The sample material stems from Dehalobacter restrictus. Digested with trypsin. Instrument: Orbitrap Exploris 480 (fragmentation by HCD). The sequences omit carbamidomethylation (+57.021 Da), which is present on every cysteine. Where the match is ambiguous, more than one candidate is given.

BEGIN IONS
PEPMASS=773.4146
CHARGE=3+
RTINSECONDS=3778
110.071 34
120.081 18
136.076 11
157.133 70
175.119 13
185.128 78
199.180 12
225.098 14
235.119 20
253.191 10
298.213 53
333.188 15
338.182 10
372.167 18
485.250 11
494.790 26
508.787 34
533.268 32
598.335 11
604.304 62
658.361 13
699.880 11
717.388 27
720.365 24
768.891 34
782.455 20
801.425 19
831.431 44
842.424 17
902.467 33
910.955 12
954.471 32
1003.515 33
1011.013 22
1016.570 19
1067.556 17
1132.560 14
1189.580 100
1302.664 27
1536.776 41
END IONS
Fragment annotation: y1 = 175.119; y3 = 333.188; y5 = 533.268; y6 = 604.304; y7 = 717.388; y8 = 831.431; y9 = 902.467; y10 = 1003.515; y11 = 1132.560; y12 = 1189.580; y13 = 1302.664; y14++ = 720.365; y15 = 1536.776; y15++ = 768.891; y16++ = 842.424; y17++ = 910.955; y18++ = 954.471; y19++ = 1011.013; y20++ = 1067.556; b2 = 185.128; b3 = 298.213; b7 = 782.455; b9 = 1016.570; b9++ = 508.787; b12++ = 658.361; b15++ = 801.425; b13-H2O++ = 699.880; a2 = 157.133; internal SH = 225.098; internal PH = 235.119; internal LSH = 338.182; internal SHF = 372.167; internal LSHF = 485.250; imm. H = 110.071; imm. F = 120.081
Shortlist:
* ALLLSHFPHIGETANLAAEASR (confident, 99%)
Modified residues: none | Formula: C103H164N30O31 | Monoisotopic mass: 2317.2179 Da | Precursor error: +1.8 ppm | Source protein: MBL fold metallo-hydrolase (GQ588_08955, A0A857DJT1) | Residues the ladder does not order: A1-L2, A18-E19, A20-S21